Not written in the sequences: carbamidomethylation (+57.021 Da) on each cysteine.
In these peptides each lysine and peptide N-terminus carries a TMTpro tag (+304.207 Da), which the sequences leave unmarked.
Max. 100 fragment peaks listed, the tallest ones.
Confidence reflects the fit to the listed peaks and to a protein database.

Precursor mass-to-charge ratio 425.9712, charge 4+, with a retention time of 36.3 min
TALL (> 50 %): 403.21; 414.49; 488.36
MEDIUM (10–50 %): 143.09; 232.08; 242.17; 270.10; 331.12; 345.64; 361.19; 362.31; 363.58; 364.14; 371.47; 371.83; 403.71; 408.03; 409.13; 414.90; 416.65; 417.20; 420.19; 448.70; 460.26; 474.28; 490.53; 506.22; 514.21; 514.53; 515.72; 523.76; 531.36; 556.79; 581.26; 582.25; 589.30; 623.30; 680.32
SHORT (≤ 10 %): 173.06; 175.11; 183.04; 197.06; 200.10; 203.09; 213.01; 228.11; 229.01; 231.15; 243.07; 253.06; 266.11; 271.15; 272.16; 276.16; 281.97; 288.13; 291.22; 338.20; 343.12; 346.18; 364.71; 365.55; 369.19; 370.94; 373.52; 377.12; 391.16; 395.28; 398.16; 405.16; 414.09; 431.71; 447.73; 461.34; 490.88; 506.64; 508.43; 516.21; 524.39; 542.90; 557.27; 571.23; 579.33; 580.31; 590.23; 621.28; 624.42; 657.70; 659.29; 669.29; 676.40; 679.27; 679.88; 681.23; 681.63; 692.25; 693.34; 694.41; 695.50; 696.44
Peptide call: RGGDDGIHEVEGR
Conf.: very high, 99%
Close rivals: none in contention
PTMs: only the fixed ones
Theoretical neutral mass: 1699.8562 Da
Precursor mass error: -0.3 ppm
Intensity explained: 33%
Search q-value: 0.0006
Source protein: Trypsin-co-occurring domain-containing protein (KY5_6889, A0A291QK50)
Species: Streptomyces formicae
Neutral mass: 1699.856 Da
Residues the ladder does not order: G2-D4
Fragment annotation: y1 (175.11), y2 (232.08), y3 (361.19), b5^2 (403.21), y12^3 (414.49), y7^2 (420.19), b6^2 (431.71), y8^2 (448.70), y4 (460.26), b7^2 (488.36), y9^2 (506.22), b8^2 (556.79), y5 (589.30), y5 isotope (590.23)

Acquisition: Taxonomy: Streptomyces formicae. Conditions of this sample: material: whole-cell biomass; medium: SFM agar; time: 5 days growth. The enzyme used for digestion was trypsin. Measured on Orbitrap Eclipse (CID). Low-resolution MS/MS; allow 0.5 m/z on fragment masses.